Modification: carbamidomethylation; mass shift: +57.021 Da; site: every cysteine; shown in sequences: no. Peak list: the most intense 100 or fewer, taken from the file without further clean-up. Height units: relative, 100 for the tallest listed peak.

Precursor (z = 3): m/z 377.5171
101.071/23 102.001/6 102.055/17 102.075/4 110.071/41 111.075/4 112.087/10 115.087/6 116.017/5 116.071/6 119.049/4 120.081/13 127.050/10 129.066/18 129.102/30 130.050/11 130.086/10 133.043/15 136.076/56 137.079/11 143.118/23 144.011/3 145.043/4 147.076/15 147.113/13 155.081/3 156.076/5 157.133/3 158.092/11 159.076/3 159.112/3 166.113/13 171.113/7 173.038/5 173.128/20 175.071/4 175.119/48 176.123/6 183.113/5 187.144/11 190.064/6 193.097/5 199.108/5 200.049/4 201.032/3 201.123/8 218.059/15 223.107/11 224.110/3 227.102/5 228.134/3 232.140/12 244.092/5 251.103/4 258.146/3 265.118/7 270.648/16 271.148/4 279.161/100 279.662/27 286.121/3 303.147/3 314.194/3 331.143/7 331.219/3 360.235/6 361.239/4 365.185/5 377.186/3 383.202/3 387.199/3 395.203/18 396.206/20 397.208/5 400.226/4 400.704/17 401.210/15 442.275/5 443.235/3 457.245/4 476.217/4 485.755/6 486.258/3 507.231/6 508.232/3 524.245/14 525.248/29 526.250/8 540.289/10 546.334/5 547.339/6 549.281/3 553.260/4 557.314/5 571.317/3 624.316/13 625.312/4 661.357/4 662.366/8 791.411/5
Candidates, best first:
#1 CGIAGDPERR, probability 99%
Elemental formula: C44H75N17O16S
Precursor error: -0.3 ppm
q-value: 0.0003
Order taken from the database: G5-D6, P7-E8
Annotated peaks: Imm-E at 102.055, Imm-R-NH3 at 112.087, a1 at 133.043, y1-NH3 at 158.092, y2(2+) at 166.113, y1 at 175.119, y1 iso1 at 176.123, a2 at 190.064, b2-H2O at 200.049, b2 at 218.059, internal AGD at 244.092, y4-NH3(2+) at 270.648, y4-NH3(2+) iso1 at 271.148, y4(2+) at 279.161, y4(2+) iso1 at 279.662, a3 at 303.147, y2-NH3 at 314.194, b3 at 331.143, y2 at 331.219, y6(2+) at 365.185, internal PER at 383.202, y7(2+) at 400.704, y3-NH3 at 443.235, y8(2+) at 457.245, y9(2+) at 485.755, y9(2+) iso1 at 486.258, y4-NH3 at 540.289, y4 at 557.314

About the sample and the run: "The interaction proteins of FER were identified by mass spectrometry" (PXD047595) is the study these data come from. Species sampled: Arabidopsis thaliana. Bead-bound IP proteins denatured in GdmCl, filter-aided (10 kDa) trypsin digestion, C18 StageTip desalting; nano-LC C18 90 min gradient on Q Exactive Plus, top-20 DDA HCD. Recorded for this sample: genotype: FER-GFP transgenic; treatment: FER-GFP pull-down. Proteins were subjected to digestion with trypsin. Instrument: Q Exactive Plus, HCD.